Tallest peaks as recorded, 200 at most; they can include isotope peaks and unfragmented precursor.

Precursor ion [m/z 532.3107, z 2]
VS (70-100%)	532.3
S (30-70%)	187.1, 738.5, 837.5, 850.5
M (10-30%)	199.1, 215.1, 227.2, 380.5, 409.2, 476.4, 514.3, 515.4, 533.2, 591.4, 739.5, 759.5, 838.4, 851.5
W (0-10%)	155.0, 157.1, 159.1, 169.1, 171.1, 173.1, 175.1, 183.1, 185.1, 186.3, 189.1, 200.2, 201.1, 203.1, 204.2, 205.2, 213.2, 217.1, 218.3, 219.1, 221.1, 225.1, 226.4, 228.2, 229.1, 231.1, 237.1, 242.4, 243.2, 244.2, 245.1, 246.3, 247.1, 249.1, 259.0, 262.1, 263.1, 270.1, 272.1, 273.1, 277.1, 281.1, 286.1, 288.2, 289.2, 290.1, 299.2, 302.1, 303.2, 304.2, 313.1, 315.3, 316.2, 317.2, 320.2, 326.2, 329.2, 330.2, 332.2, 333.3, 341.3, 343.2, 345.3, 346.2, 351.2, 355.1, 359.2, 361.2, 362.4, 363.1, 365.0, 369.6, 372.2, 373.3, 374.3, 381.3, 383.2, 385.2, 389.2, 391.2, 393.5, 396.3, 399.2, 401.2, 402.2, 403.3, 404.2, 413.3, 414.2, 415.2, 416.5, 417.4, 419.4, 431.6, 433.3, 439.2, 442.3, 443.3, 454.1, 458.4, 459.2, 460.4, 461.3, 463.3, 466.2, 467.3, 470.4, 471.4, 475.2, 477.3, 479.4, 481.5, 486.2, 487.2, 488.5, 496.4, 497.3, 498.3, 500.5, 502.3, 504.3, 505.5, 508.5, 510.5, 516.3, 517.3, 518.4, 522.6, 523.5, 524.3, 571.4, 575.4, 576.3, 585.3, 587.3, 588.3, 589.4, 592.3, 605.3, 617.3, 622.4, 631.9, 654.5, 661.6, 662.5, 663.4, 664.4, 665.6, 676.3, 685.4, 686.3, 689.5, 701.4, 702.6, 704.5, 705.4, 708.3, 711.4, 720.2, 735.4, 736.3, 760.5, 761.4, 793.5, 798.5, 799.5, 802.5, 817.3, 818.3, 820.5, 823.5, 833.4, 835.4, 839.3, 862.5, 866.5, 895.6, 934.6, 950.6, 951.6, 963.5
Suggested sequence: ILVFDSTLR (confident, 98%)
Modifications: none
Matched intensity: 23%
Backbone bonds with an ion: 7 of 8
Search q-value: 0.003
Precursor neutral mass: 1062.607 Da
Residues the ladder does not order: S6-T7
Identified fragments: 175.1 = y1, 288.2 = y2, 476.4 = y4, 591.4 = y5, 738.5 = y6, 837.5 = y7, 950.6 = y8, 227.2 = b2, 199.1 = a2, 477.3 = y4 M+1, 592.3 = y5 M+1, 739.5 = y6 M+1, 838.4 = y7 M+1

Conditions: Conditions of this sample: organism: enrichment culture (Acetobacterium wieringae and Comamonas sp.); material: cells; medium: H2/bicarbonate minimal medium; treatment: no isoprene; time: 10 days. Digestion enzyme: trypsin. Acquisition: HCD on Orbitrap Fusion Lumos. Fragment tolerance: 0.5 m/z.